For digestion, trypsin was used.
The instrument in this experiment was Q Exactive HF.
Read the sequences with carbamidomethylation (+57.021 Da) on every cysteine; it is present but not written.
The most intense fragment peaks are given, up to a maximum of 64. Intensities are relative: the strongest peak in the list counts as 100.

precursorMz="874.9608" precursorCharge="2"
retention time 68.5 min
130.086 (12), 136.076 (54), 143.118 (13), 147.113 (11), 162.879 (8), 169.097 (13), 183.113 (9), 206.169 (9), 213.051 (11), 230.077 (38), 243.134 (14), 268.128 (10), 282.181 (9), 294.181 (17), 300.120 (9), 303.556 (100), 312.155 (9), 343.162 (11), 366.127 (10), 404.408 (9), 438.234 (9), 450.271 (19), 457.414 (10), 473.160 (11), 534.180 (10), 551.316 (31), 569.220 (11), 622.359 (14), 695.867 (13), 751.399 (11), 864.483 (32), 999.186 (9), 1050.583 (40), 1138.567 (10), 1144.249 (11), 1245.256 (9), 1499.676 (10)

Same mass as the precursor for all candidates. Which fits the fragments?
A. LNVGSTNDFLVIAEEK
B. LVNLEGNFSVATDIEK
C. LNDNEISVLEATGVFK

Answer C: LNDNEISVLEATGVFK. Count of matched b and y ions: 1 for A, 1 for B and 9 for C.

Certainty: 0.99
Assigned peaks: y1 (147.113); y2 (294.181); y4 (450.271); y5 (551.316); y6 (622.359); y7 (751.399); y8 (864.483); y10 (1050.583); b3 (343.162); y1-NH3 (130.086); b5-NH3 (569.220); internal NDNE (473.160)